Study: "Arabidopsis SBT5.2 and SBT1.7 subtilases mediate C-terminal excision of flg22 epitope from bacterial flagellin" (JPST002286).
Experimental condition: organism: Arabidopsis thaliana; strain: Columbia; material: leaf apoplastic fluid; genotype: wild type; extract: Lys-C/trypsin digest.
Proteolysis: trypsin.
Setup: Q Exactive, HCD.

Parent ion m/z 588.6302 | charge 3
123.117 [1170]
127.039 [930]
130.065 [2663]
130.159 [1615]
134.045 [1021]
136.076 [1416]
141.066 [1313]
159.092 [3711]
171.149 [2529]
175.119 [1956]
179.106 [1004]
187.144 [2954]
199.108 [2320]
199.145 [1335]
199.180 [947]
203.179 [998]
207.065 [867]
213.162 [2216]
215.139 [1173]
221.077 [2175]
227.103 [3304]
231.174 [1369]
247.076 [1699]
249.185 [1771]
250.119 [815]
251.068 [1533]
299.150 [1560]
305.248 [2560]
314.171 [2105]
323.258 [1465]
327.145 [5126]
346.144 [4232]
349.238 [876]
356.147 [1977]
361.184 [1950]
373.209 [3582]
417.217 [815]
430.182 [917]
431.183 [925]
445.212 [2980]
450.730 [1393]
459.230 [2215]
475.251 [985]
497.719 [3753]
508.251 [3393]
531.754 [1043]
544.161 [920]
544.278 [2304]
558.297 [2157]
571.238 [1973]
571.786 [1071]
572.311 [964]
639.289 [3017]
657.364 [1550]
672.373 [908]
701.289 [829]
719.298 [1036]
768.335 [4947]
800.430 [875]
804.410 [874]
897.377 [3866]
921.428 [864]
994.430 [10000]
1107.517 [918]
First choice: VVDMVLLPEEMFGER
Confidence: near certain
PTMs: none; Molecular formula: C78H126N18O24S2; Calculated mass: 1762.8634 Da; Matched intensity: 44%; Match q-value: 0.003; Observed mass: 1762.869 Da; Cleavage: one end was not made by the enzyme
Matched peaks:
171.149 a2
175.119 y1
199.145 b2
314.171 b3
346.144 int VDM
356.147 int PEE
361.184 y3
417.217 a4
445.212 b4
459.230 int DMVL
497.719 y8 2+
508.251 y4
544.278 b5
639.289 y5
657.364 b6
768.335 y6
897.377 y7
994.430 y8
1107.517 y9